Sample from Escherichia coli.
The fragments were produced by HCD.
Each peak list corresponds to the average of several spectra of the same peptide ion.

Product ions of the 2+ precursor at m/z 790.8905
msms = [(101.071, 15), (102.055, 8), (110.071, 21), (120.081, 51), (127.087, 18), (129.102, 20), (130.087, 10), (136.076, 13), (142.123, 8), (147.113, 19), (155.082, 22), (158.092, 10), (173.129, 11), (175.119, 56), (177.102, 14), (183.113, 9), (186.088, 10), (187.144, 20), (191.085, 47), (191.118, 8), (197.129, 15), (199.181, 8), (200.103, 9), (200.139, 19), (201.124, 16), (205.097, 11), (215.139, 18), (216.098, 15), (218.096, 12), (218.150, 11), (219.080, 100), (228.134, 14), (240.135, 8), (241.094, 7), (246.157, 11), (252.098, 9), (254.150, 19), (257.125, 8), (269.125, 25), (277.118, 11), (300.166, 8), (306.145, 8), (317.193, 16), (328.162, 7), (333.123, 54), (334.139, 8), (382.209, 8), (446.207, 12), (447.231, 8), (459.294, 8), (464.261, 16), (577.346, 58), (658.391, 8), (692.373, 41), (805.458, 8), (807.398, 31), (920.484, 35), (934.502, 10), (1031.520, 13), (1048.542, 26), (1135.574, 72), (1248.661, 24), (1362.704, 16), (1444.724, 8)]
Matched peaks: y1 +R (175.119); y2 +A (246.157); y3 +A (317.193); y4 +F (464.261); y5 +L (577.346); y6 +D (692.373); y7 +D (807.398); y8 +L (920.484); y9 +Q (1048.542); y10 +S (1135.574); y11 +L (1248.661); y12 +N (1362.704); b2 +M[Oxidation]A (219.080); b3 +N (333.123); b4 +L (446.207); y1-NH3 (158.092); y3-NH3 (300.166); y4-NH3 (447.231); y9-NH3 (1031.520); b2-CH4SO (155.082); b3-CH4SO (269.125); b4-CH4SO (382.209); a2 (191.085); internal LS-CO (173.129); internal LS-H2O (183.113); internal AN (186.088); internal NL-CO (200.139); internal LS (201.124); internal SQ (216.098); internal NL (228.134); Imm-Q (101.071); Imm-F (120.081)
Best candidate: M[Oxidation]ANLSQLDDLFAAR
ID confidence: very high, 99%
Modified residues: oxidation on M1; Chemical formula: C67H109N19O23S; Calculated mass: 1579.7664 Da; Share of listed intensity explained: 70%; Bond coverage: 12 of 13; Protein's organism: Escherichia coli